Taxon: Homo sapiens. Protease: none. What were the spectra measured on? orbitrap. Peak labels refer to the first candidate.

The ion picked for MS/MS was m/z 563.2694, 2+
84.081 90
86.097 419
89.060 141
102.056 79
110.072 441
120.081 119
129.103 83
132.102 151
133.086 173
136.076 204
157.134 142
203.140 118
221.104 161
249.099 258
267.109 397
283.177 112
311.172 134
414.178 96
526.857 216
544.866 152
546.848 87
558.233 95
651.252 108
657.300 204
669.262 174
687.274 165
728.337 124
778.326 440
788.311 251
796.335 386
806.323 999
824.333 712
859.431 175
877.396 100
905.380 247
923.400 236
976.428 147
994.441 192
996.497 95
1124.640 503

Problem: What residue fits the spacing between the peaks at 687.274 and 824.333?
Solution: The two peaks differ by 137.059; this matches histidine (H), residue mass 137.059.

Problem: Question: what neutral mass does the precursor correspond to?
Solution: 1124.524 Da = 2 × (m/z − 1.00728).

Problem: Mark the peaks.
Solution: 132.102 -> y1, 203.140 -> y2, 859.431 -> y8, 996.497 -> y9, 267.109 -> b2, 414.178 -> b3, 687.274 -> b6, 824.333 -> b7, 923.400 -> b8, 994.441 -> b9, 249.099 -> b2-H2O, 669.262 -> b6-H2O, 806.323 -> b7-H2O, 976.428 -> b9-H2O, 102.056 -> a1, 796.335 -> a7, 86.097 -> Imm-L/I, 110.072 -> Imm-H, 120.081 -> Imm-F

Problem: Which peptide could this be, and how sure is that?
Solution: EHFDASHVAL
How sure: very strong, 99%
Alternative assignments: none close

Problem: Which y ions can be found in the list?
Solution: y1, y2, y8 and y9.